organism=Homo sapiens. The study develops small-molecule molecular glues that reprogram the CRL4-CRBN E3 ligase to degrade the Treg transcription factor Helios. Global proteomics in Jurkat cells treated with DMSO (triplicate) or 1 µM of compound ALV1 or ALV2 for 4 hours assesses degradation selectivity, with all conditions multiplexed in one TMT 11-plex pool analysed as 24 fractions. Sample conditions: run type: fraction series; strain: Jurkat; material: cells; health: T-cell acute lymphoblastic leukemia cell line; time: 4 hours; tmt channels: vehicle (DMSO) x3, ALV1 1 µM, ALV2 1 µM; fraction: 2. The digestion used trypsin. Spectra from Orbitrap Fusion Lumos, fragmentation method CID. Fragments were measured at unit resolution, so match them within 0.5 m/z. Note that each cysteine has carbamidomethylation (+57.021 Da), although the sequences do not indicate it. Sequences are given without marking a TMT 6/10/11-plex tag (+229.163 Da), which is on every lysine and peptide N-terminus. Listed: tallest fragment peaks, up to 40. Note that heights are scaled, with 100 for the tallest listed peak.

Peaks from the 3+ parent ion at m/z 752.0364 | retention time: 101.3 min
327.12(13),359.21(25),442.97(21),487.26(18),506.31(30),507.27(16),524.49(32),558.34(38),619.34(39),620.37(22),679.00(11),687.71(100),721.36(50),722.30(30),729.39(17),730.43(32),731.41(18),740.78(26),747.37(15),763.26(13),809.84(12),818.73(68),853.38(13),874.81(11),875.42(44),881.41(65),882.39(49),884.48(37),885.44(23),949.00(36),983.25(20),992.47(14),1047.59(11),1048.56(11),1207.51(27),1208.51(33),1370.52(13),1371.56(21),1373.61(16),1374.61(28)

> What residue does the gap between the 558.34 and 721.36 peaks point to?
Taking the difference yields 163.02, in agreement with tyrosine (Y), residue mass 163.06.

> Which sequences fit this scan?
SGLAYCPNDYHQLFSPR
Match confidence: high

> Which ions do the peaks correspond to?
y11^2+	687.71
b12^2+	818.73
b6	881.41
b5	721.36
y5	619.34
b4	558.34
y7	884.48
y8^2+	524.49
b5 13C	722.30
y4	506.31
b9	1207.51
y3	359.21
y7 13C	885.44
y7^2+	442.97
b3	487.26
y6-H2O	729.39
y11	1373.61
y6	747.37
b10	1370.52
a6	853.38
b12-NH3^2+ or b12-H2O^2+	809.84
y8	1047.59
b13^2+	874.81

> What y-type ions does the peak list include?
y3, y4, y5, y6, y7, y8 and y11.

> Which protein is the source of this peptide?
Leupaxin (LPXN, O60711), residues 194 to 210.

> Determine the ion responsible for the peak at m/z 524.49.
The signal at m/z 524.49 corresponds to y8^2+, namely the last 8 residues (YHQLFSPR), charge 2+.